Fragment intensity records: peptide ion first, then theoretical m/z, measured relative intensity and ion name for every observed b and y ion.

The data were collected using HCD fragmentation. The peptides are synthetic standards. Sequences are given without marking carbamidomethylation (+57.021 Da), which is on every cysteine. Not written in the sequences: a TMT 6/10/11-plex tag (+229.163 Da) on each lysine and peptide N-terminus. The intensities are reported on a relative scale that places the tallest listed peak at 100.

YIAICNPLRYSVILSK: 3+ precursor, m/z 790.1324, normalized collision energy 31
1038.6396:27 = y7
997.0607:27 = b15++
988.5818:58 = y15++
964.5123:33 = b6
953.5447:36 = b14++
932.0398:79 = y14++
897.0027:39 = b13++
896.5212:36 = y13++
875.5764:21 = y6
840.4607:58 = b12++
839.9792:30 = y12++
689.4759:39 = y4
665.8788:27 = b9++
577.3547:15 = b3
576.3918:36 = y3
506.3176:27 = b2
463.3078:48 = y2
393.2336:45 = b1
376.2757:100 = y1

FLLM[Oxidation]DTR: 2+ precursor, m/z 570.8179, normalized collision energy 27
865.4691:18 = b5
603.4067:2 = b3
490.3227:2 = b2
377.2386:2 = b1
276.1666:100 = y2
175.1190:3 = y1

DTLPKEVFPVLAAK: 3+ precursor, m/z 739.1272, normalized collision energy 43
1388.8190:2 = b8
1241.7506:2 = b7
1202.7346:2 = y9
1142.6821:6 = b6
1073.6920:3 = y8
1013.6395:2 = b5
974.6236:9 = y7
885.5683:2 = y12++
849.5157:2 = b11++
829.0263:7 = y11++
827.5552:34 = y6
792.9737:7 = b10++
743.4395:7 = b9++
730.5024:8 = y5
694.9131:31 = b8++
656.3817:2 = b4
631.4340:35 = y4
621.3789:41 = b7++
571.8447:100 = b6++
559.3289:44 = b3
518.3500:51 = y3
507.3234:22 = b5++
447.3128:46 = y2
446.2448:48 = b2
376.2757:52 = y1
345.1971:44 = b1

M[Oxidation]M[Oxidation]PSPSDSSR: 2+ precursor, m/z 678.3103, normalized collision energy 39
1007.4376:4 = b7
979.4149:3 = y9
832.3795:44 = y8
735.3268:4 = y7
708.3258:5 = b4
648.2947:20 = y6
524.2410:6 = b2
464.2100:4 = y4
377.2056:16 = b1
349.1830:100 = y3
262.1510:5 = y2
175.1190:26 = y1

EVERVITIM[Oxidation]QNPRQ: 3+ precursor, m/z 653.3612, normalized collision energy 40
1003.4990:4 = y8
789.3672:8 = y6
779.9266:8 = b11++
722.9052:4 = b10++
658.8759:12 = b9++
642.3318:31 = y5
587.3238:46 = b3
585.3582:42 = b8++
528.8162:42 = b7++
514.2732:27 = y4
478.2923:15 = b6++
458.2812:50 = b2
421.7503:12 = b5++
400.2303:54 = y3
372.2161:100 = b4++
359.2128:42 = b1
303.1775:4 = y2
147.0764:23 = y1